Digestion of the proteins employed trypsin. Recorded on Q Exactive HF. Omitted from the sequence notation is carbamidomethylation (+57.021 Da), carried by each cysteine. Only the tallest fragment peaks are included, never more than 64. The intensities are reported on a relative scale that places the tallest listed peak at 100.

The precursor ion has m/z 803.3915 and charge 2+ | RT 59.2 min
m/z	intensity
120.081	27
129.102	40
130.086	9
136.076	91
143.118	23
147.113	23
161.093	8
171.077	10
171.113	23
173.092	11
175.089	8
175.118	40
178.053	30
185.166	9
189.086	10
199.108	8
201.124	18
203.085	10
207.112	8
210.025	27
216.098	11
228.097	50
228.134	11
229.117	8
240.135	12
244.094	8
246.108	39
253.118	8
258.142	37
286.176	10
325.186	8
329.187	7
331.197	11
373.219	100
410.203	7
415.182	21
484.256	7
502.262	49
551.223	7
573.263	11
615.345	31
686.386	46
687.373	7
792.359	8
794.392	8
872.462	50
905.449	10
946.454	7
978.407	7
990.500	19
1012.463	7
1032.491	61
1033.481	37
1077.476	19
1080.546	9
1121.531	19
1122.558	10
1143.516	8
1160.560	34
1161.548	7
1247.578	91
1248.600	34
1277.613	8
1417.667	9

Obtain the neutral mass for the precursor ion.
Mass (neutral) 1604.768 Da, computed as (m/z − 1.00728) × 2.

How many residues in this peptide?
It contains 14 residues.

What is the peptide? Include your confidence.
{"TSGLSQCWALEPTR": "near certain"}

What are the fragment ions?
143.118 internal GL-CO, 161.093 a2, 171.077 b2-H2O, 171.113 internal GL, 175.118 y1, 189.086 b2, 199.108 internal PT, 201.124 internal LS, 216.098 internal SQ, 228.097 b3-H2O, 240.135 internal SGL-H2O, 246.108 b3, 258.142 internal SGL, 373.219 y3, 484.256 y4-H2O, 502.262 y4, 615.345 y5, 686.386 y6, 872.462 y7, 1032.491 y8, 1143.516 y9-NH3, 1160.560 y9, 1247.578 y10

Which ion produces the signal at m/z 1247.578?
The peak at m/z 1247.578 comes from y10, that is, the last 10 residues (SQCWALEPTR), charge 1+.

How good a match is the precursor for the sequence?
+4.2 ppm, based on a calculated m/z of 803.3881.

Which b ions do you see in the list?
b2 and b3.